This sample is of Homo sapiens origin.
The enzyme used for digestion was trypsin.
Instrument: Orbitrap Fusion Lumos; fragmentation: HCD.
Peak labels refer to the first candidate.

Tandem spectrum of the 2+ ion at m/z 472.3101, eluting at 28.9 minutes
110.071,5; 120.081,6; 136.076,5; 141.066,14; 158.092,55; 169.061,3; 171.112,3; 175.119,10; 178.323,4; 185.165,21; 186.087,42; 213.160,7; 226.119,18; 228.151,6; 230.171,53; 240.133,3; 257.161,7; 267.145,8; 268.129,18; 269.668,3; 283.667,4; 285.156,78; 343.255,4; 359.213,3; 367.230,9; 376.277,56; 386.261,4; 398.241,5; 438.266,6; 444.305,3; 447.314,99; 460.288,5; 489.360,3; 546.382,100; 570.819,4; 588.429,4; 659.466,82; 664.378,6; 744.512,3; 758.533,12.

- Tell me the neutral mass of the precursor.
  First m/z − 1.00728, then × 2: 942.606 Da.

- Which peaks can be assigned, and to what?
  158.092 (a2+), 169.061 (b2-NH3+), 171.112 (int AV), 185.165 (int VI-CO), 186.087 (b2+), 213.160 (int VI), 230.171 (cleaved tag), 257.161 (a3+), 267.145 (b3-H2O+), 268.129 (b3-NH3+), 285.156 (b3+), 376.277 (y1+), 398.241 (b4+), 447.314 (y2+), 546.382 (y3+), 659.466 (y4+), 758.533 (y5+)

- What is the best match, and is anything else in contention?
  {"NAVIVAK[TMT6plex]": "98%"}

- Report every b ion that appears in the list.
  b2, b3 and b4.

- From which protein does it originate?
  Phosphoribosyl pyrophosphate synthase-associated protein 1 (PRPSAP1, Q14558), residues 170 to 176 (shared; other genes: 1).

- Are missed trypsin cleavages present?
  Missed sites: 0.

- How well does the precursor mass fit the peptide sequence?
  Against the calculated m/z of 472.3105, the error is -0.9 ppm.